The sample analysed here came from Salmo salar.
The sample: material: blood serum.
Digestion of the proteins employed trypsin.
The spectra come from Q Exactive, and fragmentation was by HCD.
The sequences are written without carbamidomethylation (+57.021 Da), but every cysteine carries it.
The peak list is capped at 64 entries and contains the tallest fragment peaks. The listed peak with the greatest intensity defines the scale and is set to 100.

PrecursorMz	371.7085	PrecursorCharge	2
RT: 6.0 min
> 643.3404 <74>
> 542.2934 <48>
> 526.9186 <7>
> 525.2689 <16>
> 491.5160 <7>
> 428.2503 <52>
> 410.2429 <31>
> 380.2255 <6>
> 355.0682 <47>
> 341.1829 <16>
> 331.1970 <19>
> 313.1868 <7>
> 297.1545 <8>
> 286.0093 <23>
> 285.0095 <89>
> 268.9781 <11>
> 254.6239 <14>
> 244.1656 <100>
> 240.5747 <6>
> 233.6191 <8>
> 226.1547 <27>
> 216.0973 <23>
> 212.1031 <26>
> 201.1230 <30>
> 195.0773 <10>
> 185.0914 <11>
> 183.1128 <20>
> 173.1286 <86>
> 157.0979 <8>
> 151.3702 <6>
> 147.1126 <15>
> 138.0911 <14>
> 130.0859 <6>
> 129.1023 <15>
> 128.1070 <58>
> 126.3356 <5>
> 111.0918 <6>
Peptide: VTNPSPK
Probability: 0.99
Modifications: none | Calculated monoisotopic mass: 741.4021 Da | Precursor error: +0.5 ppm | Species: Salmo salar | Order not shown by the fragments: none
Annotation:
m/z 244.1656: y2
m/z 173.1286: a2
m/z 643.3404: y6
m/z 428.2503: y4
m/z 542.2934: y5
m/z 410.2429: y4-18
m/z 201.1230: b2
m/z 226.1547: y2-18
m/z 212.1031: internal NP
m/z 216.0973: internal TN
m/z 183.1128: b2-18
m/z 331.1970: y3
m/z 525.2689: y5-17
m/z 129.1023: y1-18
m/z 147.1126: y1
m/z 185.0914: internal PS
m/z 157.0979: internal PS-28
m/z 297.1545: b3-18
m/z 313.1868: y3-18
m/z 130.0859: y1-17